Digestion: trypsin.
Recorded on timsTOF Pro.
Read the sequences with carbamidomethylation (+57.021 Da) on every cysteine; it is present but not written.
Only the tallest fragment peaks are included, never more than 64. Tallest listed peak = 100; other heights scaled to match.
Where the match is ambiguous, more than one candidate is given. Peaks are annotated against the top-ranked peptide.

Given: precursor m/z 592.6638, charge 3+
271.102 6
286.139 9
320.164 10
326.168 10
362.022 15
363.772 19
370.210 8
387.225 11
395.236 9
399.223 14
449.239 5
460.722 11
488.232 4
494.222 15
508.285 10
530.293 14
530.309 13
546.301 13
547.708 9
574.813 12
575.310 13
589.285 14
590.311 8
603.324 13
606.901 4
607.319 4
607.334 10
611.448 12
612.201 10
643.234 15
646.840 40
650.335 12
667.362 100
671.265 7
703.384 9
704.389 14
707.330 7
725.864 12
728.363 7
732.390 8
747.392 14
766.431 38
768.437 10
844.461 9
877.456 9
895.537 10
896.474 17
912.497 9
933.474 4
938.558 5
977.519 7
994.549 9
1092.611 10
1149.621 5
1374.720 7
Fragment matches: {"y5": 530.309, "y6 +H": 667.362, "y7 +V": 766.431, "y9 +VE": 994.549, "y10^2+ +P": 546.301, "y11^2+ +G": 574.813, "y12^2+ +G": 603.324, "y13^2+ +S": 646.840, "y14^2+ +L": 703.384, "y6-NH3": 650.335, "y8-H2O": 877.456, "y9-NH3": 977.519, "y11^2+ 13C": 575.310}
ID: GILSLSGGPVEVHGLQGR
ID confidence: 50%
Runners-up: GIISLSGGPVEVHGLQGR (confidence 50%)